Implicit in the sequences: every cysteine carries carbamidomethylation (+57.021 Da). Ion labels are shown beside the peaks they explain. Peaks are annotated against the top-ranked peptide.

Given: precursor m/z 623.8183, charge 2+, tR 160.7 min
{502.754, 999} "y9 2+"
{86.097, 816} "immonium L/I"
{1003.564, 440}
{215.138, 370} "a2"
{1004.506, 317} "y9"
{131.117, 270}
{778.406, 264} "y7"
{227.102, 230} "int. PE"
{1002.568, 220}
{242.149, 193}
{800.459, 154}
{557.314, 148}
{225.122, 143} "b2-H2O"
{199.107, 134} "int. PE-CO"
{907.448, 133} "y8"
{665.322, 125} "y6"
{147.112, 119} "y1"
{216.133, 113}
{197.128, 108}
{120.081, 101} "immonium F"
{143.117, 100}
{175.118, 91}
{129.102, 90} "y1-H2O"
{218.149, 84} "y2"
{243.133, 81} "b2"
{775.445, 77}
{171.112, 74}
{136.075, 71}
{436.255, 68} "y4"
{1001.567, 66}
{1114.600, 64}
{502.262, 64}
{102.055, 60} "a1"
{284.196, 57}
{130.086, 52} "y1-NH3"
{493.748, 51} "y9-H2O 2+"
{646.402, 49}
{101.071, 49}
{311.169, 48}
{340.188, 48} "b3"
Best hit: ELPELNDAFAK, probability 99%
Modifications: none; Molecular formula: C56H87N13O19; Calculated monoisotopic mass: 1245.6241 Da; Precursor error: -1.7 ppm; Observed mass: 1245.622 Da

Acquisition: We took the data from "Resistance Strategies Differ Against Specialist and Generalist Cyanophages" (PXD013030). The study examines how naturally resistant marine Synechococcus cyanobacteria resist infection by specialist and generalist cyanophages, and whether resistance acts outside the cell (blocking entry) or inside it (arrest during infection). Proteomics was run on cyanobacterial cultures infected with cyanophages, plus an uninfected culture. Sample conditions: organism: Synechococcus; treatment: cyanophage infection. Proteins were cut into peptides with trypsin. Fragmentation was carried out by HCD, with Q Exactive as the instrument.